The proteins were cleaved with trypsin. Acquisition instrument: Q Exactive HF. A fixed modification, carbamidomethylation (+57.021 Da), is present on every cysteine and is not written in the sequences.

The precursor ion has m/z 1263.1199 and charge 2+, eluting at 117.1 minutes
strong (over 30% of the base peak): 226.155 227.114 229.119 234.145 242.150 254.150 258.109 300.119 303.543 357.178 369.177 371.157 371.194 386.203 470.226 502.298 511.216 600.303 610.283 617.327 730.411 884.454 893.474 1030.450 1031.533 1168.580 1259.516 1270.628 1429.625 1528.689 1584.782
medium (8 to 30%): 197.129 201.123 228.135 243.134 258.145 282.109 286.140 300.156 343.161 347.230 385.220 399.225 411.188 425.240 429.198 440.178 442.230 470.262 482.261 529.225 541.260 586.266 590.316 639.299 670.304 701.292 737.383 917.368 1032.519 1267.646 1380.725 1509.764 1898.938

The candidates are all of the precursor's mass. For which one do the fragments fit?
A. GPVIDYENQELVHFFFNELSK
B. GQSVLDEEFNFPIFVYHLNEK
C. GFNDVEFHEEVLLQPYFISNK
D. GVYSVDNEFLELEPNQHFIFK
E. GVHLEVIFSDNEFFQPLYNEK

The peptide is GPVIDYENQELVHFFFNELSK (A).

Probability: 99%
What each peak is: 226.155 = a3, 234.145 = y2, 254.150 = b3, 347.230 = y3, 357.178 = int(NEL), 371.194 = int(QEL), 425.240 = int(PVID), 470.262 = int(QELV), 482.261 = b5, 590.316 = y5, 737.383 = y6, 884.454 = y7, 1031.533 = y8, 1168.580 = y9, 1267.646 = y10, 1380.725 = y11, 1509.764 = y12